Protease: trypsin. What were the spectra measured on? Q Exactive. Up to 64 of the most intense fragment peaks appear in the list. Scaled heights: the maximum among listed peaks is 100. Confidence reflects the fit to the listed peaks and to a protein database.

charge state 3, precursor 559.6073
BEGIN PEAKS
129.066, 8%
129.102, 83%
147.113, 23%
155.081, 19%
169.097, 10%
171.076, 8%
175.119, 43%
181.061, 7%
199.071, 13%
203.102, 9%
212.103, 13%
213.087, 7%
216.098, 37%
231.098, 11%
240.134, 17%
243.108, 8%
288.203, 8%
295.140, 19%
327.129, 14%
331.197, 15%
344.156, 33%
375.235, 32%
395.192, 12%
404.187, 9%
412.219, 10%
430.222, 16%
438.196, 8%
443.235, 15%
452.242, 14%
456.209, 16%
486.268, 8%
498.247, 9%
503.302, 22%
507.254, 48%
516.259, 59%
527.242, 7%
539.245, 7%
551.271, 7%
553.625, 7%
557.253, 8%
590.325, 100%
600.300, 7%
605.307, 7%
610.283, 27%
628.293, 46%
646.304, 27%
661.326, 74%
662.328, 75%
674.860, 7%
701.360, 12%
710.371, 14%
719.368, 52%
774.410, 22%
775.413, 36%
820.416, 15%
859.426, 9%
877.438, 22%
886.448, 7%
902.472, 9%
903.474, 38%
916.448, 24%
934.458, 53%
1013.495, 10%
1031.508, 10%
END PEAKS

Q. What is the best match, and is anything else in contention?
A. ESKETAPGGTESQSLR (confidence 0.99)

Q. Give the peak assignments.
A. 590.33 -> y5; 516.26 -> y10 2+; 934.46 -> y9; 719.37 -> y6; 507.25 -> y10-H2O 2+; 628.29 -> b6-H2O; 175.12 -> y1; 375.24 -> y3; 646.30 -> b6; 916.45 -> y9-H2O; 877.44 -> y8; 155.08 -> internal-PG; 456.21 -> b4-H2O; 820.42 -> y7; 199.07 -> b2-H2O; 212.10 -> internal-PGG; 701.36 -> y6-H2O; 231.10 -> internal-ET; 1031.51 -> y10; 1013.50 -> y10-H2O; 169.10 -> internal-AP; 203.10 -> internal-ET-CO; 859.43 -> y8-H2O; 557.25 -> b5-H2O; 288.20 -> y2; 486.27 -> y4-NH3; 213.09 -> internal-ET-H2O
Probably mixed in: TNQIGTVNDR (2+), giving 216.10 -> b2; 344.16 -> b3; 404.19 -> y3; 661.33 -> y6; 774.41 -> y7; 902.47 -> y8